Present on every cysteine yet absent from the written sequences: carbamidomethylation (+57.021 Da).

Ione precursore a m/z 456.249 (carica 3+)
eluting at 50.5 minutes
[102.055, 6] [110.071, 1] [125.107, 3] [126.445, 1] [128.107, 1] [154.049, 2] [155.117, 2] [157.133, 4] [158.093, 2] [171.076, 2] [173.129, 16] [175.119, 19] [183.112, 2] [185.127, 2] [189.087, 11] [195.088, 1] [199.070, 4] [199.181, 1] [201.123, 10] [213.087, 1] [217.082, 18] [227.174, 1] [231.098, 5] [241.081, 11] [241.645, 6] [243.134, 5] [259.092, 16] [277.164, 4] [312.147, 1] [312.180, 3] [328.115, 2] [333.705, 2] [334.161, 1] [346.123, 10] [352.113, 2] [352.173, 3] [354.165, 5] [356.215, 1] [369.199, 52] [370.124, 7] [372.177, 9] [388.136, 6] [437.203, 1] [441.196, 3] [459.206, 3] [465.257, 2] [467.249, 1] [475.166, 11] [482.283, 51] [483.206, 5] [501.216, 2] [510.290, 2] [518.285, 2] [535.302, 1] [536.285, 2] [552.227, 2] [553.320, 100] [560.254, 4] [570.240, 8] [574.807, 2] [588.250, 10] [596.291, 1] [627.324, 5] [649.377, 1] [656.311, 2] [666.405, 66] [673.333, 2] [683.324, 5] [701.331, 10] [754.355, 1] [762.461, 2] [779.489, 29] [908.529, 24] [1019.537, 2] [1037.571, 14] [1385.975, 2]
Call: LSEEELLALGHR
Match confidence: 0.99
PTMs: none
Elemental formula: C59H99N17O20
Monoisotopic mass: 1365.7252 Da
Measured neutral mass: 1365.725 Da
Order not fixed by the main ion series: none
Interpreted peaks: 175.119 y_1, 312.180 y_2, 369.199 y_3, 482.283 y_4, 241.645 y_4²⁺, 553.320 y_5, 277.164 y_5²⁺, 666.405 y_6, 333.705 y_6²⁺, 779.489 y_7, 908.529 y_8, 1037.571 y_9, 627.324 y_11²⁺, 201.123 b_2, 459.206 b_4, 588.250 b_5, 701.331 b_6, 158.093 y_1-NH3, 352.173 y_3-NH3, 465.257 y_4-NH3, 649.377 y_6-NH3, 762.461 y_7-NH3, 574.807 y_10-H2O²⁺, 183.112 b_2-H2O, 441.196 b_4-H2O, 570.240 b_5-H2O, 683.324 b_6-H2O, 173.129 a_2, 560.254 a_5, 157.133 int LA-CO, 185.127 int LA, 189.087 int SE-CO, 195.088 int GH, 199.070 int SE-H2O, 199.181 int LL-CO, 217.082 int SE, 227.174 int LL, 231.098 int EE-CO, 241.081 int EE-H2O, 243.134 int EL, 259.092 int EE, 328.115 int SEE-H2O, 346.123 int SEE, 354.165 int EEL-H2O, 356.215 int ELL, 370.124 int EEE-H2O, 372.177 int EEL, 388.136 int EEE, 475.166 int SEEE, 501.216 int EEEL, 102.055 E immonium, 110.071 H immonium

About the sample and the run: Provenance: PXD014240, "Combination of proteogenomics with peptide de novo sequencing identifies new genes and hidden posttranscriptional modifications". Organism of origin: Sordaria macrospora. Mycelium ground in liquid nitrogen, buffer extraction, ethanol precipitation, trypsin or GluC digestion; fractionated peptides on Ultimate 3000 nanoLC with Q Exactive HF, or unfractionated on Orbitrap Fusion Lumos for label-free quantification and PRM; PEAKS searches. The sample: strain: R19027 (wild type); genotype: wild type; genome: PRJNA391581; material: mycelium; time: 7 days; medium: BMM liquid medium; method: trypsin digestion, pH 8. The protease here was trypsin.